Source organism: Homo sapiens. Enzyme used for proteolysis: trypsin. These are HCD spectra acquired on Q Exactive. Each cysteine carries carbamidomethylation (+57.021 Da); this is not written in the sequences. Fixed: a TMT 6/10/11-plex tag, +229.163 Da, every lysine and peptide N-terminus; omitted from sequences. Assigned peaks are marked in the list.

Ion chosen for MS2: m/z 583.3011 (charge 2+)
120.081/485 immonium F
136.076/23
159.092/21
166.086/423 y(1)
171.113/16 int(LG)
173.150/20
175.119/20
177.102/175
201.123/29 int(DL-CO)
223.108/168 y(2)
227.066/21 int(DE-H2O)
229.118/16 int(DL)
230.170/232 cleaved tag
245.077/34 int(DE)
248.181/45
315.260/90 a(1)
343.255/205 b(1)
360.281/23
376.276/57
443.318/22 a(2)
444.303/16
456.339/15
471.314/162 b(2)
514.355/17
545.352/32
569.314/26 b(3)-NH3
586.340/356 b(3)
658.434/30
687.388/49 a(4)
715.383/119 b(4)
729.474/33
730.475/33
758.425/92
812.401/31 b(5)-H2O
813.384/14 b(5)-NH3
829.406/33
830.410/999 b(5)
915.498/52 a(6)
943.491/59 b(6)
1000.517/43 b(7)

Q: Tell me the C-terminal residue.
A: That is phenylalanine (F).

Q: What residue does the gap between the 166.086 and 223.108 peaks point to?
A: The difference is 57.022, which corresponds to glycine (G), residue mass 57.021.

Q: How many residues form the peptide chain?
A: Residues: 8.

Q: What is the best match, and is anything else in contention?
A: LQDEDLGF - high

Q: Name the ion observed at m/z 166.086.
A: Identity of m/z 166.086: y(1) - the last residue (F), charge 1+.

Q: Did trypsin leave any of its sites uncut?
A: No missed sites.

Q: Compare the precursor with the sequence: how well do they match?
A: That is an error of +0.9 ppm, since the calculated m/z is 583.3006.